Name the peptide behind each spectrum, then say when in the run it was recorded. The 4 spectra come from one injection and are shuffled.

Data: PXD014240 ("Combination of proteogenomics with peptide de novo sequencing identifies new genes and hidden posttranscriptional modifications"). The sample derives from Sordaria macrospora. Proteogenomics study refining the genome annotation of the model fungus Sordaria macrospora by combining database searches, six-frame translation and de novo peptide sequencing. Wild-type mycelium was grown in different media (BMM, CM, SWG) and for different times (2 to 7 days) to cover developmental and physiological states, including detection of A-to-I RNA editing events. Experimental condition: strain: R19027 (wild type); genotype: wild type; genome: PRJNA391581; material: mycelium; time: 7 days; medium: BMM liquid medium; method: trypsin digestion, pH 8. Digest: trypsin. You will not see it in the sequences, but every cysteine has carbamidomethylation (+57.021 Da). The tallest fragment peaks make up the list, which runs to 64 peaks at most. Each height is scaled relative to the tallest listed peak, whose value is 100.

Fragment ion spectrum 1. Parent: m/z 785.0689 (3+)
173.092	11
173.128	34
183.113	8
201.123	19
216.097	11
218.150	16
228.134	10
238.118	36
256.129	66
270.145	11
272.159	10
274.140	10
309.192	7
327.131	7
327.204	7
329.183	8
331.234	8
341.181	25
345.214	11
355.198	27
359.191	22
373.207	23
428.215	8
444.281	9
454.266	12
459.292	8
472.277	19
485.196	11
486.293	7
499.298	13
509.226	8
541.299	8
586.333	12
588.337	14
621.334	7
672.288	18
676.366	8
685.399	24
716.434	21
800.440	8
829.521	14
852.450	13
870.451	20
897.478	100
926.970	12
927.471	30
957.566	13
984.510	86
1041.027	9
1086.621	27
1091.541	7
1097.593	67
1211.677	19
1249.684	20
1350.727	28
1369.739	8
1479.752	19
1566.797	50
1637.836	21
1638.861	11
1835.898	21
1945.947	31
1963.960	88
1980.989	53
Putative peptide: ATTVQNTASETYEQLKEQLAK
Match probability: 99%
Peak annotations:
173.092	11	b2+
173.128	34	n/a
183.113	8	n/a
201.123	19	y2-NH3+
216.097	11	int NT
218.150	16	y2+
228.134	10	int VQ
238.118	36	n/a
256.129	66	b3-H2O+
270.145	11	n/a
272.159	10	n/a
274.140	10	b3+
309.192	7	n/a
327.131	7	n/a
327.204	7	n/a
329.183	8	int TVQ
331.234	8	y3+
341.181	25	n/a
345.214	11	a4+
355.198	27	b4-H2O+
359.191	22	n/a
373.207	23	b4+
428.215	8	n/a
444.281	9	n/a
454.266	12	n/a
459.292	8	y4+
472.277	19	n/a
485.196	11	n/a
486.293	7	n/a
499.298	13	n/a
509.226	8	n/a
541.299	8	n/a
586.333	12	n/a
588.337	14	y5+
621.334	7	n/a
672.288	18	n/a
676.366	8	n/a
685.399	24	n/a
716.434	21	y6+
800.440	8	n/a
829.521	14	y7+
852.450	13	n/a
870.451	20	n/a
897.478	100	n/a
926.970	12	y16++
927.471	30	n/a
957.566	13	y8+
984.510	86	n/a
1041.027	9	n/a
1086.621	27	y9+
1091.541	7	n/a
1097.593	67	n/a
1211.677	19	n/a
1249.684	20	y10+
1350.727	28	y11+
1369.739	8	n/a
1479.752	19	y12+
1566.797	50	y13+
1637.836	21	y14+
1638.861	11	n/a
1835.898	21	y16-NH3+
1945.947	31	n/a
1963.960	88	y17-NH3+
1980.989	53	y17+
tR = 55.5 min

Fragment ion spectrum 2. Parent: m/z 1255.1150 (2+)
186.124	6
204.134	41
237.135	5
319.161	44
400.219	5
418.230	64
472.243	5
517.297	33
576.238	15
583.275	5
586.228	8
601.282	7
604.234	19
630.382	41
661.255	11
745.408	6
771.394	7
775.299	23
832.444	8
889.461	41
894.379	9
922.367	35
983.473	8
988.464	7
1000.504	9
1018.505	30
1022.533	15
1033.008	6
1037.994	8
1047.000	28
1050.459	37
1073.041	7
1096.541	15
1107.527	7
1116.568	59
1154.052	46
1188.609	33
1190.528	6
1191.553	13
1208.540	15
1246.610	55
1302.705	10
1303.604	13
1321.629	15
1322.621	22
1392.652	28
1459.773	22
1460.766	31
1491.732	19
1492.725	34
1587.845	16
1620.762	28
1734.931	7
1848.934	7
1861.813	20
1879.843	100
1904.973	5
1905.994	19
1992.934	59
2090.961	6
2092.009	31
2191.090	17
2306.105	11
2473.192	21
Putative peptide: YDSTHGNFKGTIAVEGSDLVVN[Deamidated]GK
Match probability: 99%
Peak annotations:
186.124	6	y2-H2O+
204.134	41	y2+
237.135	5	n/a
319.161	44	y3+
400.219	5	y4-H2O+
418.230	64	y4+
472.243	5	n/a
517.297	33	y5+
576.238	15	a5+
583.275	5	n/a
586.228	8	b5-H2O+
601.282	7	n/a
604.234	19	b5+
630.382	41	y6+
661.255	11	b6+
745.408	6	y7+
771.394	7	n/a
775.299	23	b7+
832.444	8	y8+
889.461	41	y9+
894.379	9	a8+
922.367	35	b8+
983.473	8	n/a
988.464	7	b19-NH3++
1000.504	9	y10-H2O+
1018.505	30	y10+
1022.533	15	n/a
1033.008	6	n/a
1037.994	8	b20-NH3++
1047.000	28	n/a
1050.459	37	b9+
1073.041	7	n/a
1096.541	15	n/a
1107.527	7	n/a
1116.568	59	n/a
1154.052	46	n/a
1188.609	33	y12+
1190.528	6	b11-H2O+
1191.553	13	n/a
1208.540	15	b11+
1246.610	55	parent-NH3++
1302.705	10	n/a
1303.604	13	b12-H2O+
1321.629	15	b12+
1322.621	22	b12+ 13C
1392.652	28	b13+
1459.773	22	y15+
1460.766	31	y15+ 13C
1491.732	19	b14+
1492.725	34	b14+ 13C
1587.845	16	y16+
1620.762	28	b15+
1734.931	7	y17+
1848.934	7	n/a
1861.813	20	b18-H2O+
1879.843	100	b18+
1904.973	5	n/a
1905.994	19	y19+
1992.934	59	b19+
2090.961	6	n/a
2092.009	31	b20+
2191.090	17	b21+
2306.105	11	b22+
2473.192	21	n/a
tR = 45.8 min

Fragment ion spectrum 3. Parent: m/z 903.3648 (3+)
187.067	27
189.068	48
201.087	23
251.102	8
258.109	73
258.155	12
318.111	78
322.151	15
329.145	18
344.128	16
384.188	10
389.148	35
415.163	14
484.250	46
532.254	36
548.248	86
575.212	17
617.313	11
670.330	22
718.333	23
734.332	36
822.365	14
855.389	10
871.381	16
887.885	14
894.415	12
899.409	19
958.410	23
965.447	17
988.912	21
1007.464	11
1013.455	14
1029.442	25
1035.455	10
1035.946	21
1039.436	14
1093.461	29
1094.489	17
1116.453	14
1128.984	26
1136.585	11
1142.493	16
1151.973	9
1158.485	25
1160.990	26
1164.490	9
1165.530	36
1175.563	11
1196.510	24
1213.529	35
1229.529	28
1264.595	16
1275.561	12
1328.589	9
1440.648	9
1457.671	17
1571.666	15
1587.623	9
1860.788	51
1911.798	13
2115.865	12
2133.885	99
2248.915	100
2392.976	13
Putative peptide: MGEAADGTDSMADQVAEASHWPEM[Oxidation]R
Match probability: 90%
Peak annotations:
187.067	27	n/a
189.068	48	b2+
201.087	23	int EA
251.102	8	n/a
258.109	73	int GEA
258.155	12	y2-CH4SO+
318.111	78	b3+
322.151	15	y2+
329.145	18	int GEAA
344.128	16	n/a
384.188	10	n/a
389.148	35	b4+
415.163	14	n/a
484.250	46	y4-CH4SO+
532.254	36	n/a
548.248	86	y4+
575.212	17	b6+
617.313	11	n/a
670.330	22	y5-CH4SO+
718.333	23	n/a
734.332	36	y5+
822.365	14	n/a
855.389	10	n/a
871.381	16	y6+
887.885	14	n/a
894.415	12	y7-CH4SO+
899.409	19	n/a
958.410	23	y7+
965.447	17	y8-CH4SO+
988.912	21	n/a
1007.464	11	n/a
1013.455	14	n/a
1029.442	25	y8+
1035.455	10	n/a
1035.946	21	n/a
1039.436	14	n/a
1093.461	29	n/a
1094.489	17	y9-CH4SO+
1116.453	14	y20-NH3++
1128.984	26	n/a
1136.585	11	n/a
1142.493	16	n/a
1151.973	9	y21-NH3++
1158.485	25	y9+
1160.990	26	n/a
1164.490	9	n/a
1165.530	36	y10-CH4SO+
1175.563	11	n/a
1196.510	24	n/a
1213.529	35	n/a
1229.529	28	y10+
1264.595	16	y11-CH4SO+
1275.561	12	n/a
1328.589	9	y11+
1440.648	9	n/a
1457.671	17	n/a
1571.666	15	y13+
1587.623	9	n/a
1860.788	51	y16+
1911.798	13	n/a
2115.865	12	y19-H2O+
2133.885	99	y19+
2248.915	100	y20+
2392.976	13	n/a
tR = 57.7 min

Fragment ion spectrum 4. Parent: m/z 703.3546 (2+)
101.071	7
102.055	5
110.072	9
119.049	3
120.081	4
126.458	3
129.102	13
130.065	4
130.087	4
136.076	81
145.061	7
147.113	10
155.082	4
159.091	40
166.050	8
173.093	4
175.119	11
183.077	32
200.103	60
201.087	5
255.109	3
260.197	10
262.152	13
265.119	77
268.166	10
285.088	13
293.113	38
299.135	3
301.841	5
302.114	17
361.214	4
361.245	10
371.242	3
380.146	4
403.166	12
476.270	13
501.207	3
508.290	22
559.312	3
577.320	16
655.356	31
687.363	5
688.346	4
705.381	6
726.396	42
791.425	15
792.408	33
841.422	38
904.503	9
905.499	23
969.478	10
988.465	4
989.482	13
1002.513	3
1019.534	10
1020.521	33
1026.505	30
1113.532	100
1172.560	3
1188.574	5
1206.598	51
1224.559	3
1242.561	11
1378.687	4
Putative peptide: AQWDLSQTN[Deamidated]TIK
Match probability: 99%
Peak annotations:
101.071	7	Q immonium
102.055	5	n/a
110.072	9	n/a
119.049	3	n/a
120.081	4	n/a
126.458	3	n/a
129.102	13	y1-H2O+
130.065	4	n/a
130.087	4	y1-NH3+
136.076	81	n/a
145.061	7	n/a
147.113	10	y1+
155.082	4	n/a
159.091	40	W immonium
166.050	8	n/a
173.093	4	n/a
175.119	11	n/a
183.077	32	b2-NH3+
200.103	60	b2+
201.087	5	n/a
255.109	3	n/a
260.197	10	y2+
262.152	13	n/a
265.119	77	n/a
268.166	10	n/a
285.088	13	n/a
293.113	38	n/a
299.135	3	n/a
301.841	5	n/a
302.114	17	n/a
361.214	4	n/a
361.245	10	y3+
371.242	3	n/a
380.146	4	n/a
403.166	12	n/a
476.270	13	y4+
501.207	3	b4+
508.290	22	n/a
559.312	3	y5-H2O+
577.320	16	y5+
655.356	31	n/a
687.363	5	y6-H2O+
688.346	4	y6-NH3+
705.381	6	y6+
726.396	42	n/a
791.425	15	n/a
792.408	33	y7+
841.422	38	n/a
904.503	9	n/a
905.499	23	y8+
969.478	10	n/a
988.465	4	n/a
989.482	13	n/a
1002.513	3	y9-H2O+
1019.534	10	n/a
1020.521	33	y9+
1026.505	30	n/a
1113.532	100	n/a
1172.560	3	n/a
1188.574	5	n/a
1206.598	51	y10+
1224.559	3	n/a
1242.561	11	b11-NH3+
1378.687	4	n/a
tR = 44.7 min